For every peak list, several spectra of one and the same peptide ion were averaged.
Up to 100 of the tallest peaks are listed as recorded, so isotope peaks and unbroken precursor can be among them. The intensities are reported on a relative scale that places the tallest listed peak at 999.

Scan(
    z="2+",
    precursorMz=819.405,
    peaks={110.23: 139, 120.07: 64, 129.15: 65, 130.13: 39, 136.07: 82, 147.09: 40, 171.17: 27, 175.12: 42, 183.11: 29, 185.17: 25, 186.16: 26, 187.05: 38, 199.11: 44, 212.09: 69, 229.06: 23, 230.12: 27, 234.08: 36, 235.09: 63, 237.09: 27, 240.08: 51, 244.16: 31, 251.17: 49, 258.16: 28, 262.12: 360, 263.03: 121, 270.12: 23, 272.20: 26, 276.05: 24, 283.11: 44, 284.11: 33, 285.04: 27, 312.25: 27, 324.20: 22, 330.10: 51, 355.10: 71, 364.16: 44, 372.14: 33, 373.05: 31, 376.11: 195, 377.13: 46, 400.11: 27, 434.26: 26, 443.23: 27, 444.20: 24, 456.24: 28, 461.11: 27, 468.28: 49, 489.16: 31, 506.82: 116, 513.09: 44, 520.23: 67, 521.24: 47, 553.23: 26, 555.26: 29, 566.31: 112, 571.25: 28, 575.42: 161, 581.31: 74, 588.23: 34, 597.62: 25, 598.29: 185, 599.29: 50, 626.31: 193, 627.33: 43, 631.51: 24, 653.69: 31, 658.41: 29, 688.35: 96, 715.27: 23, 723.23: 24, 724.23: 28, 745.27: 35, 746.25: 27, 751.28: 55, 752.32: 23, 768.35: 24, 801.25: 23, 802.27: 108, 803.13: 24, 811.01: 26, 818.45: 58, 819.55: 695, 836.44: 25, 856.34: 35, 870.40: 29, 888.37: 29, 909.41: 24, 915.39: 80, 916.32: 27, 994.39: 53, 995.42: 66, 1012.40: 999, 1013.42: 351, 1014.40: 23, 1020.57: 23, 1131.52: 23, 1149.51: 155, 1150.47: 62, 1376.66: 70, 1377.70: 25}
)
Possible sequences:
1. FDLLHPLGSSHGDSR (confident, 99%)
Elemental formula: C71H108N22O23
Explained intensity: 57%
Backbone bonds with an ion: 12 of 14
Order not fixed by the main ion series: F1-D2
Annotation: 175.12 is y1+, 262.12 is y2+, 377.13 is y3+, 434.26 is y4+, 571.25 is y5+, 745.27 is y7+, 802.27 is y8+, 915.39 is y9+, 1012.40 is y10+, 506.82 is y10++, 1149.51 is y11+, 575.42 is y11++, 688.35 is y13++, 263.03 is b2+, 376.11 is b3+, 489.16 is b4+, 626.31 is b5+, 836.44 is b7+, 1376.66 is b13+, 244.16 is y2-H2O+, 553.23 is y5-H2O+, 994.39 is y10-H2O+, 995.42 is y10-NH3+, 1131.52 is y11-H2O+, 566.31 is y11-H2O++, 235.09 is a2+, 598.29 is a5+, 110.23 is imm. H, 627.33 is b5+ M+1, 803.13 is y8+ M+1, 916.32 is y9+ M+1, 1013.42 is y10+ M+1, 1150.47 is y11+ M+1, 1377.70 is b13+ M+1

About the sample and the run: Sampled organism(s): Zea mays. The experiment used HCD for fragmentation. Fragment m/z values are accurate only to about 0.5.